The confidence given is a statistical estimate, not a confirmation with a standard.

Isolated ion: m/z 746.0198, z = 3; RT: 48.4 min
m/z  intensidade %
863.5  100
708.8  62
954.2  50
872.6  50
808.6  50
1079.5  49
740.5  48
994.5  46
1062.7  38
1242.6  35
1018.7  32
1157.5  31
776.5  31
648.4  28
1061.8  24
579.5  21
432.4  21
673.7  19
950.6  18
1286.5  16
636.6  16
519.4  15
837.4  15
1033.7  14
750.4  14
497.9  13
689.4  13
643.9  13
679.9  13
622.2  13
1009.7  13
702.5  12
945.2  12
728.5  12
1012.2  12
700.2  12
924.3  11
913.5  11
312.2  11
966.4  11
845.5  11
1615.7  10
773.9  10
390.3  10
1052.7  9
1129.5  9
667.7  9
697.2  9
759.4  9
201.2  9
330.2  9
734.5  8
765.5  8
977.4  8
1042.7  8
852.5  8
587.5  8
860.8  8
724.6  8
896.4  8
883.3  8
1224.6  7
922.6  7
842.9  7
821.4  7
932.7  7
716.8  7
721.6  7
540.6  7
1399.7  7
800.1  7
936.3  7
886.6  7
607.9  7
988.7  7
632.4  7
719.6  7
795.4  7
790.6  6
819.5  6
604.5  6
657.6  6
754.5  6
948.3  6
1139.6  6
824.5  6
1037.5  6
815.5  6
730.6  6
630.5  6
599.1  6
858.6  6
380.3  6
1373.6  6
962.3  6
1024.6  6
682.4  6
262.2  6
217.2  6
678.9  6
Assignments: 262.2 -> y2 +SR | 390.3 -> y3 +K | 519.4 -> y4 +E | 648.4 -> y5 +E | 776.5 -> y6 +Q | 863.5 -> y7 +S | 432.4 -> y7^2+ | 994.5 -> y8 +M | 497.9 -> y8^2+ | 1157.5 -> y9 +Y | 579.5 -> y9^2+ | 1286.5 -> y10 +E | 643.9 -> y10^2+ | 1399.7 -> y11 +L | 700.2 -> y11^2+ | 1615.7 -> y13 +SE | 808.6 -> y13^2+ | 872.6 -> y14^2+ +K | 954.2 -> y15^2+ +Y | 636.6 -> y15^3+ | 1018.7 -> y16^2+ +E | 201.2 -> b2 +LS | 330.2 -> b3 +E | 837.4 -> b7 | 950.6 -> b8 +L | 1079.5 -> b9 +E | 540.6 -> b9^2+ | 1242.6 -> b10 +Y | 622.2 -> b10^2+ | 1373.6 -> b11 +M | 924.3 -> b15^2+ | 759.4 -> y6-17 | 845.5 -> y7-18 | 977.4 -> y8-17 | 1139.6 -> y9-18 | 945.2 -> y15-18^2+ | 1009.7 -> y16-18^2+ | 312.2 -> b3-18 | 819.5 -> b7-18 | 922.6 -> a8
Rank 1: LSEYKSELEYMSQEEKSR, 0.99
Modified residues: none
Chemical formula: C95H150N24O36S
Monoisotopic mass: 2235.0365 Da
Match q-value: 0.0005
Precursor neutral mass: 2235.038 Da

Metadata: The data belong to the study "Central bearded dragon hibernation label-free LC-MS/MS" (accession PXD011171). Sampled organism(s): Pogona vitticeps. Proteins were subjected to digestion with trypsin. The spectra were recorded on Orbitrap Fusion Lumos. The fragment scans are low resolution (about ±0.5 m/z).